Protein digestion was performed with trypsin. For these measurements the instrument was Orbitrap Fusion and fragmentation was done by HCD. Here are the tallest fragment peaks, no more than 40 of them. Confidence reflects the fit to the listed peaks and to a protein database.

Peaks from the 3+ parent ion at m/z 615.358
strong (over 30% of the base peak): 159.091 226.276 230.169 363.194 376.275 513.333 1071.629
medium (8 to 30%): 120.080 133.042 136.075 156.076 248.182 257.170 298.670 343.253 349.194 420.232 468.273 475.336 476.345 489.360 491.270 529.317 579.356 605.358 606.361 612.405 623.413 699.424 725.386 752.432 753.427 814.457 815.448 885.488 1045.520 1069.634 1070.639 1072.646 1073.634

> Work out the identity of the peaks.
230.17 = intact tag, 376.28 = y1+, 363.19 = b4++, 489.36 = y2+, 298.67 = b3++, 120.08 = F immonium, 468.27 = b2+, 725.39 = b4+

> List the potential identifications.
(tmt)-THQELQEFLLK(tmt) (probable)

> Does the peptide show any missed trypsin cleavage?
No missed sites.

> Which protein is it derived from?
Zinc finger CCHC domain-containing protein 2 (ZCCHC2, Q9C0B9), residues 390 to 400.

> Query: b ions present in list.
b2, b3 and b4.